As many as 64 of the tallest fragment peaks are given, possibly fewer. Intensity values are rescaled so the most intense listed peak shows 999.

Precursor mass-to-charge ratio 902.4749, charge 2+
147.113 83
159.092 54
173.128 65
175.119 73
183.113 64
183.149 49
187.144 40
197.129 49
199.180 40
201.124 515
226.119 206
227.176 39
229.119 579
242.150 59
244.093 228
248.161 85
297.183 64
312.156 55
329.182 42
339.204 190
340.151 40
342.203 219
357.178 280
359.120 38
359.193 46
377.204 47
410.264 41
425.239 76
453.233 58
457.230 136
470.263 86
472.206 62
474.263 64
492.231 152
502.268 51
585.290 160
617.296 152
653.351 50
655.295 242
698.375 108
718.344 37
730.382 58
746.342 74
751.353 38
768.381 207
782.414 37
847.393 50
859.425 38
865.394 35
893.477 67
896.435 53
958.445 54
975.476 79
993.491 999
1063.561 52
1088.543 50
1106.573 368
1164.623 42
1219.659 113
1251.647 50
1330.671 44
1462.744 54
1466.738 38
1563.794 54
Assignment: DLLDQILPQLYN[+0.9840]ETK (0.99)
Calculated monoisotopic mass: 1802.9302 Da
Explained intensity: 78%
Cleavages seen: 13 of 14
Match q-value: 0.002
Residues the ladder does not order: D1-L2
Marked peaks: 147.113 [y1] | 199.180 [internal-LL-CO] | 201.124 [a2] | 226.119 [internal-PQ] | 227.176 [internal-LL] | 229.119 [b2] | 242.150 [internal-QI] | 244.093 [internal-DQ] | 248.161 [y2] | 339.204 [internal-LPQ] | 342.203 [b3] | 357.178 [internal-LDQ] | 359.193 [y3-H2O] | 377.204 [y3] | 457.230 [b4] | 470.263 [internal-LLDQ] | 492.231 [y4] | 502.268 [internal-PQLY] | 585.290 [b5] | 617.296 [internal-PQLYN[+0.9840]] | 655.295 [y5] | 698.375 [b6] | 746.342 [internal-PQLYN[+0.9840]E] | 751.353 [y6-NH3] | 768.381 [y6] | 893.477 [prec-H2O²⁺] | 896.435 [y7] | 975.476 [y8-H2O] | 993.491 [y8] | 1106.573 [y9] | 1219.659 [y10] | 1462.744 [y12]

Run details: Conditions of this sample: organism: Pseudodiploria clivosa; material: coral nubbin (tissue with skeleton). Digestion: trypsin. The instrument was Orbitrap Fusion Lumos.